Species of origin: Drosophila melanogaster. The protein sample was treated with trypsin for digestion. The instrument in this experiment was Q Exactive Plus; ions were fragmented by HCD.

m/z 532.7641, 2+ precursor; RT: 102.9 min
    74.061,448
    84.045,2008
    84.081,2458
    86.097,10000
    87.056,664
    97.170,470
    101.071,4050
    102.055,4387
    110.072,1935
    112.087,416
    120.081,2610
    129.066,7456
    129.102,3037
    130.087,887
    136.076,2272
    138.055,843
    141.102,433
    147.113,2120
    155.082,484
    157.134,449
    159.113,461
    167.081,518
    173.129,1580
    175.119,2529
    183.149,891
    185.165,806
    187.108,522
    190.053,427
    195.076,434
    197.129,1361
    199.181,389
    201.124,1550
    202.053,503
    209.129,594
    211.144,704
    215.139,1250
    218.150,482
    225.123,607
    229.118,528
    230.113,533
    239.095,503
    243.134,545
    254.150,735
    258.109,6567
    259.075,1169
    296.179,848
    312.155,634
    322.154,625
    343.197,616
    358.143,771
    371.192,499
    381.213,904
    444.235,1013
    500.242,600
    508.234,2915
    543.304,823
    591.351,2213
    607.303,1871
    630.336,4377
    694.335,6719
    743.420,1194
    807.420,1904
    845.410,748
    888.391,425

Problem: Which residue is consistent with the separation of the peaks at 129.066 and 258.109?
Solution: Spacing 129.043 -> glutamate (E), residue mass 129.043.

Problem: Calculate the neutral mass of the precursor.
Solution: 1063.514 Da, found by subtracting 1.00728 from the m/z and multiplying the difference by 2.

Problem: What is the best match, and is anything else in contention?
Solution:
1) GAEISVWM[+15.9949]R - high, 99%

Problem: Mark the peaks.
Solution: 84.05 [Imm-E-18], 86.10 [Imm-L/I], 101.07 [a2], 102.06 [Imm-E], 112.09 [Imm-R-17], 129.07 [b2], 159.11 [internal SV-28], 173.13 [internal IS-28], 175.12 [y1], 187.11 [internal SV], 201.12 [internal IS], 215.14 [internal EI-28], 225.12 [internal EI-18], 230.11 [a3], 243.13 [internal EI], 258.11 [b3], 322.15 [y2], 343.20 [a4], 371.19 [b4], 444.24 [y3-64], 508.23 [y3], 543.30 [y4-64], 607.30 [y4], 630.34 [y5-64], 694.34 [y5], 743.42 [y6-64], 807.42 [y6]

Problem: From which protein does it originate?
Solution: EG:100G10.5 protein (Ugalt, O76865), residues 229 to 237.

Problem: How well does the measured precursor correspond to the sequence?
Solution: Error in ppm: +1.5 (calculated m/z 532.7633).

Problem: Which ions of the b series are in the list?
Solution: b2, b3 and b4.

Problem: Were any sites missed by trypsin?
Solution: None were missed.